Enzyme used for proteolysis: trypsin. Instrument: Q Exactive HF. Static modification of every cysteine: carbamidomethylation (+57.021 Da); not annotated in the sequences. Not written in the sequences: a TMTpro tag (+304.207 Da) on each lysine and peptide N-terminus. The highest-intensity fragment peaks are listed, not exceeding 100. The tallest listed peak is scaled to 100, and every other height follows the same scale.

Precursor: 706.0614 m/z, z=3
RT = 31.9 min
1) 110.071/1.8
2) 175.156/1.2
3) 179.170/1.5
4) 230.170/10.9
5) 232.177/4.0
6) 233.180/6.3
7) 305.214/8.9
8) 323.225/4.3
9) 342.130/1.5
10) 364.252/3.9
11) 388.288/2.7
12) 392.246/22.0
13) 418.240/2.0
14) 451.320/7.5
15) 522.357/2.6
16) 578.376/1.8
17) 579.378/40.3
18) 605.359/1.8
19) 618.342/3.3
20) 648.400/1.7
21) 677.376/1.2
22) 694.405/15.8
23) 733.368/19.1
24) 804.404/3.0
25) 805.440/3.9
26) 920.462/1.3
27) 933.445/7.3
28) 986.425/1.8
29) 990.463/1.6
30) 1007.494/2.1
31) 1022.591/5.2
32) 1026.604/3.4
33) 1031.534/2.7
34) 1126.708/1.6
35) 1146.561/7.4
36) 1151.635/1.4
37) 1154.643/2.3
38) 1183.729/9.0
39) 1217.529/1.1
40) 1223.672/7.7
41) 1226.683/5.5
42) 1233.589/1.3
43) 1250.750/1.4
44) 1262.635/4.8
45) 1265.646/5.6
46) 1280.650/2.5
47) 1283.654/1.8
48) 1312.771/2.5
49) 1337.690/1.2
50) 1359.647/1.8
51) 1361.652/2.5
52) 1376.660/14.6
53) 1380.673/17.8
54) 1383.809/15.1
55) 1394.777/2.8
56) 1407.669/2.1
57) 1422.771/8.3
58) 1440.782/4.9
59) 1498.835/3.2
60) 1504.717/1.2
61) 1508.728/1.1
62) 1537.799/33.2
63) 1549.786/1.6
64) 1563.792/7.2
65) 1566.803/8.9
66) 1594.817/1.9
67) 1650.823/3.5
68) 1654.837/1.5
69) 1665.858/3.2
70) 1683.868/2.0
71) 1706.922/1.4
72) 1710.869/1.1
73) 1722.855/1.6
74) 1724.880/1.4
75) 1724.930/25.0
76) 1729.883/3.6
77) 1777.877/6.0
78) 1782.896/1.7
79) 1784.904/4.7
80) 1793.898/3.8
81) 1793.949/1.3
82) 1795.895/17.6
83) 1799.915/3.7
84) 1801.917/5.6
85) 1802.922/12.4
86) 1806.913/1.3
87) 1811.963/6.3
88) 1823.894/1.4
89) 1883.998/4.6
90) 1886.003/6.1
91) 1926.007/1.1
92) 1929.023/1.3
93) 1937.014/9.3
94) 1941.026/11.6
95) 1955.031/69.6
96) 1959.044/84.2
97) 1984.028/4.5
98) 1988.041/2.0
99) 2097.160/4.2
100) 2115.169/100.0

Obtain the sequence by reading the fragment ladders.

Neutral mass 2115.162 Da (precursor m/z 706.0614, 3+).

y series, read from the C-terminus, starting from water plus a proton (19.018):
y1 451.320: +432.302 = K(+304.21)
y2 522.357: +71.037 = A
y3 579.378: +57.021 = G
y4 694.405: +115.027 = D
y5 1126.708: +432.303 = K(+304.21)
y6 1183.729: +57.021 = G
y7 1312.771: +129.042 = E
y8 1383.809: +71.038 = A
y9 1498.835: +115.026 = tentatively D
y11 1724.930: +226.095 = perhaps E + P (order unknown)
MH+ minus the last y ion: 391.24 = S with the terminal +304.21

Stepping through the b ions from the N-terminus, beginning from a proton (1.007):
b1 392.246: +391.239 = S with the terminal +304.21
b3 618.342: +226.096 = perhaps E + P (order unknown)
b4 733.368: +115.026 = tentatively D
b5 804.404: +71.036 = A
b6 933.445: +129.041 = E
b7 990.463: +57.018 = G
b8 1422.771: +432.308 = K(+304.21)
b9 1537.799: +115.028 = D
b10 1594.817: +57.018 = G
b11 1665.858: +71.041 = A
Whole peptide (MH+, less water) minus the last b ion: 432.30 = K(+304.21)

That gives S[226.096][115.026]AEGKDGAK; these steps do not settle the rest.

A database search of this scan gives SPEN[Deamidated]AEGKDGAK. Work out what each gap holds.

226.096 Da is PE, whose residues add up to 226.095.
115.026 Da is N[Deamidated], whose residues add up to 115.027.
The peptide's calculated mass is 2115.163 Da.

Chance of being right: 0.99
Peak annotations:
305.21 whole tag
342.13 PEN[Deamidated] internal
364.25 a1
392.25 b1
451.32 y1
522.36 y2
579.38 y3
605.36 GKD internal
618.34 b3
677.38 y4-17
694.41 y4
733.37 b4
804.40 b5
805.44 y10-18^2
933.45 b6
990.46 b7
1126.71 y5
1183.73 y6
1312.77 y7
1383.81 y8
1394.78 a8
1422.77 b8
1498.84 y9
1537.80 b9
1594.82 b10
1665.86 b11
1706.92 y11-18
1724.93 y11